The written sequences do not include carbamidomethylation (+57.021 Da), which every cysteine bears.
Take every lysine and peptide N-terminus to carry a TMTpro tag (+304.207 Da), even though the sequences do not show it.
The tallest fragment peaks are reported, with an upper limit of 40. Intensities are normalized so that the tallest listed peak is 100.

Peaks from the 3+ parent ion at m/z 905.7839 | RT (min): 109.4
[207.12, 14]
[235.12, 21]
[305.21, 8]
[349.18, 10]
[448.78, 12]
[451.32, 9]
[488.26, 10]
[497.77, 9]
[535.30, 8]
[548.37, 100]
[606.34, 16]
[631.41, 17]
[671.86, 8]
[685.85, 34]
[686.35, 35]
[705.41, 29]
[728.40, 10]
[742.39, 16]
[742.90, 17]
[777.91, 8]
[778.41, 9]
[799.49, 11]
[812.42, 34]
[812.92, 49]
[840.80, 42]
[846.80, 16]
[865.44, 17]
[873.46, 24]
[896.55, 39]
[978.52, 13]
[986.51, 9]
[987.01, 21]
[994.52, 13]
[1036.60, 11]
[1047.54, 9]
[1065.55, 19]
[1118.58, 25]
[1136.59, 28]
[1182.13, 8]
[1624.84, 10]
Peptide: TEAVCLSAPHLAS(+79.97)PPAT(+79.97)PK, very high, 99%
Molecular formula: C101[13C]14H191N25[15N]4O39P2S
Calculated mass: 2714.3401 Da
Bond coverage: 13 of 18
Matched peaks:
mz,ion
207.12,internal PH-CO
235.12,internal PH
305.21,cleaved tag
448.78,y6-H3PO4(2+)
451.32,y1
497.77,y6(2+)
535.30,b2
548.37,y2
606.34,b3
631.41,y3-H3PO4
685.85,b10(2+)
686.35,b10(2+) iso1
705.41,b4
742.39,b11(2+)
742.90,b11(2+) iso1
777.91,b12(2+)
778.41,b12(2+) iso1
799.49,y5-H3PO4
812.42,b13-H3PO4(2+)
812.92,b13-H3PO4(2+) iso1
865.44,b5
896.55,y6-H3PO4
978.52,b6
994.52,y6
1047.54,b7-H2O
1065.55,b7
1118.58,b8-H2O
1136.59,b8

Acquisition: Sample details: fraction: 1. Digestion enzyme: trypsin. Peptides were fragmented with HCD.